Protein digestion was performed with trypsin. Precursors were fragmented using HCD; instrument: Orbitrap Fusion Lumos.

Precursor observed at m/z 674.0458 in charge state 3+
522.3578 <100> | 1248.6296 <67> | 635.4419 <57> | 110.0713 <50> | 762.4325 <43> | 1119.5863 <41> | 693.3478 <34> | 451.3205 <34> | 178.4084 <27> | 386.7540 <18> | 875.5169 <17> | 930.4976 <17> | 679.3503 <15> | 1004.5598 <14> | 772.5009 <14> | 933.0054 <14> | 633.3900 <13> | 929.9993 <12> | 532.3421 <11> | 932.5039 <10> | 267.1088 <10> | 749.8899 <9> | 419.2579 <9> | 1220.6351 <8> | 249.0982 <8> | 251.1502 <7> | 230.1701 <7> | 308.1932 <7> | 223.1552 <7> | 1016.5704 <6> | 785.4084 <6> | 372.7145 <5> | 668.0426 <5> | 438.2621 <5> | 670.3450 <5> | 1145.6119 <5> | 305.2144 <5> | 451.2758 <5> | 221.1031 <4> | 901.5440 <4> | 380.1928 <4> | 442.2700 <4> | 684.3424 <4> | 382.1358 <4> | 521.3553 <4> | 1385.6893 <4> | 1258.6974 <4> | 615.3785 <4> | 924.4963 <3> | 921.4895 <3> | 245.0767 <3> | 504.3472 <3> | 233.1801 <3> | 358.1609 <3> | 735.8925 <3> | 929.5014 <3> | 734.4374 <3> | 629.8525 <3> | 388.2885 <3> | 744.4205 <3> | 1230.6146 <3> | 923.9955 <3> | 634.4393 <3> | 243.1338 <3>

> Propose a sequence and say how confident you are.
[TMTpro]-NLTELEDEHLAK[TMTpro]
Reliability: very high, 99%

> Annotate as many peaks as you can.
110.07 -> H immonium | 223.16 -> HL-CO internal | 243.13 -> EL internal | 245.08 -> ED internal | 249.10 -> EH-H2O internal | 251.15 -> HL internal | 267.11 -> EH internal | 305.21 -> cleaved tag | 358.16 -> LED internal | 380.19 -> EHL internal | 382.14 -> DEH internal | 386.75 -> y4²⁺ | 419.26 -> b1 | 442.27 -> y5-H2O²⁺ | 451.28 -> y5²⁺ | 451.32 -> y1 | 504.35 -> a2 | 522.36 -> y2 | 532.34 -> b2 | 615.38 -> b3-H2O | 629.85 -> y8²⁺ | 633.39 -> b3 | 635.44 -> y3 | 668.04 -> parent-H2O³⁺ | 684.34 -> b9-H2O²⁺ | 693.35 -> b9²⁺ | 734.44 -> a4 | 735.89 -> y10-H2O²⁺ | 744.42 -> b4-H2O | 749.89 -> b10²⁺ | 762.43 -> b4 | 772.50 -> y4 | 785.41 -> b11²⁺ | 875.52 -> b5 | 901.54 -> y5 | 1004.56 -> b6 | 1016.57 -> y6 | 1119.59 -> b7 | 1145.61 -> y7 | 1220.64 -> a8 | 1230.61 -> b8-H2O | 1248.63 -> b8 | 1258.70 -> y8 | 1385.69 -> b9

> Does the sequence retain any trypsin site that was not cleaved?
No missed sites.

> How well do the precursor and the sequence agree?
The m/z calculates to 674.0451, so the error is +1.1 ppm.

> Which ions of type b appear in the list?
b1, b2, b3, b4, b5, b6, b7, b8, b9, b10 and b11.